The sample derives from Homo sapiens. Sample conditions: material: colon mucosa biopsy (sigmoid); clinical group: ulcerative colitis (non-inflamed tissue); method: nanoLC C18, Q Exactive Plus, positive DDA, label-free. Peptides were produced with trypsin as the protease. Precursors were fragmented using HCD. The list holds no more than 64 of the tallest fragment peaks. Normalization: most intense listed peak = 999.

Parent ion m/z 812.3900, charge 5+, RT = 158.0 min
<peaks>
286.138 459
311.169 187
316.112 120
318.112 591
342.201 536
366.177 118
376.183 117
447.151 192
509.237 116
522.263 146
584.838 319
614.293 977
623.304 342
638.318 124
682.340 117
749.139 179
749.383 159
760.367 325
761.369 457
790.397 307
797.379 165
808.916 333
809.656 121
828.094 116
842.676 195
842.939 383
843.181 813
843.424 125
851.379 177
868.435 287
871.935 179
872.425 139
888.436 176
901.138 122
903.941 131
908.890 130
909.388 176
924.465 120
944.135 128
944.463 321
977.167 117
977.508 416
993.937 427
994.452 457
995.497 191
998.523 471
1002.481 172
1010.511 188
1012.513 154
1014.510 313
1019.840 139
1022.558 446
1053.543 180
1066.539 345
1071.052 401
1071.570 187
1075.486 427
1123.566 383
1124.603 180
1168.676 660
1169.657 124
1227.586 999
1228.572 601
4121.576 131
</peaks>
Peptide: MDAEQDPNVQVDHLNLLKQFEHLDPQNQHTFEAR picked at isotope +1
ID confidence: 80%
Neutral mass: 4056.914 Da (M+1 peak)
Explained peaks: 522.26 y4; 623.30 y5 +T; 760.37 y6 +H; 888.44 y7 +Q; 1002.48 y8 +N; 1227.59 y10 +PQ; 614.29 y10²⁺; 977.17 y24³⁺; 1019.84 y25³⁺ +Q; 318.11 b3 +MDA; 447.15 b4 +E; 944.14 b24³⁺; 311.17 internal-PNV; 316.11 internal-DAE; 366.18 internal-DHL; 761.37 y6 isotope; 944.46 b24³⁺ isotope; 977.51 y24³⁺ isotope